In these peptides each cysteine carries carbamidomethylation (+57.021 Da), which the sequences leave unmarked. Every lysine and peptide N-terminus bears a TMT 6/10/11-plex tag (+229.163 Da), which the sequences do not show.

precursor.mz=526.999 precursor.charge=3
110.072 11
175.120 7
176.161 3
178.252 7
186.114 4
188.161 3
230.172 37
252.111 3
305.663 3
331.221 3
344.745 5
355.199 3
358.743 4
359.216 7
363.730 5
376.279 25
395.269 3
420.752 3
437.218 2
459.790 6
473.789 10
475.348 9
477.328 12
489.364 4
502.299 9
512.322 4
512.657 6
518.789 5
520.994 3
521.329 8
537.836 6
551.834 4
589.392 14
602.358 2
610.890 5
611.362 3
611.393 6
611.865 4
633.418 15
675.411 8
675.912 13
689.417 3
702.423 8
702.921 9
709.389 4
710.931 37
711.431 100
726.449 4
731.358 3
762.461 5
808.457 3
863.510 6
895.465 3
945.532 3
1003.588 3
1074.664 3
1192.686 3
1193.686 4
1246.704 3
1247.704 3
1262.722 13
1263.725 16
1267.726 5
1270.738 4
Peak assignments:
y1 +K 376.279
y2 +T 477.328
y4 +GV 633.418
y5 +E 762.461
y6 +T 863.510
y7²⁺ +K 610.890
b1 +E 359.216
b2²⁺ +K 358.743
b4²⁺ +TE 473.789
b5 +G 1003.588
b5²⁺ 502.299
b6²⁺ +V 551.834
b7²⁺ +T 602.358
a1 331.221
prec-H2O³⁺ 520.994
intact tag 230.172
y7²⁺+i 611.393
Candidate sequences:
1) EKTEGVTK (prob. 0.99)
Modifications: only the fixed ones
Monoisotopic mass: 1577.9597 Da
Intensity explained: 29%
Bonds covered: 7 of 7
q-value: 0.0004
Source protein: Chaperone protein DnaK (dnaK, B8FUN4)
Taxon: Desulfitobacterium hafniense
Measured neutral mass: 1577.975 Da
Residues the ladder does not order: none

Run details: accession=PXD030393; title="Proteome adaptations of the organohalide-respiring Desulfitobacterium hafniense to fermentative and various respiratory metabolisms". This one is from Desulfitobacterium hafniense DCB-2. Sample details: strain: DCB-2; material: cells; extract: OFF-Gel peptide fraction; fraction: 04. The protein sample was treated with trypsin for digestion. Instrument and fragmentation method: Orbitrap Fusion Lumos, HCD.